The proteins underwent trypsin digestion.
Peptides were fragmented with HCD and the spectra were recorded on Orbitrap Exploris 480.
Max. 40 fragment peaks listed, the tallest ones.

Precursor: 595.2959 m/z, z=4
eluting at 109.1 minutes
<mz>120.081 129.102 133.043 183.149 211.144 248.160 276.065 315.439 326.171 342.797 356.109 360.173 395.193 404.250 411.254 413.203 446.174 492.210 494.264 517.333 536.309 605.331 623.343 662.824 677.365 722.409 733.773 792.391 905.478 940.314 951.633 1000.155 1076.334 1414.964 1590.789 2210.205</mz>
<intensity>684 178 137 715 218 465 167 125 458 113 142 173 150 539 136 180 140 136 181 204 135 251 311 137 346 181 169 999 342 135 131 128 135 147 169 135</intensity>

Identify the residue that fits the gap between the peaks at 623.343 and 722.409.
That is a gap of 99.066, so it matches valine (V) (residue mass 99.068).

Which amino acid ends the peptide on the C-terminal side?
That is lysine (K).

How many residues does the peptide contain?
21 residues in total.

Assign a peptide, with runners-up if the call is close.
- PIPIDSVFTQDEMIDC(+57.02)IGVTK (0.99)

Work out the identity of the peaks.
248.16 -> y2, 404.25 -> y4, 517.33 -> y5, 677.37 -> y6, 792.39 -> y7, 905.48 -> y8, 211.14 -> b2, 536.31 -> b5, 623.34 -> b6, 722.41 -> b7, 129.10 -> y1-H2O, 605.33 -> b6-H2O, 183.15 -> a2, 276.07 -> int DC(+57.02), 326.17 -> int PID, 413.20 -> int PIDS, 446.17 -> int DC(+57.02)IG, 492.21 -> int FTQD, 120.08 -> imm F, 133.04 -> imm C(cam)

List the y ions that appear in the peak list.
y2, y4, y5, y6, y7 and y8.

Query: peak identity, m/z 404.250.
m/z: 404.250 | Ion: y4 | Description: the last 4 residues (GVTK), charge 1+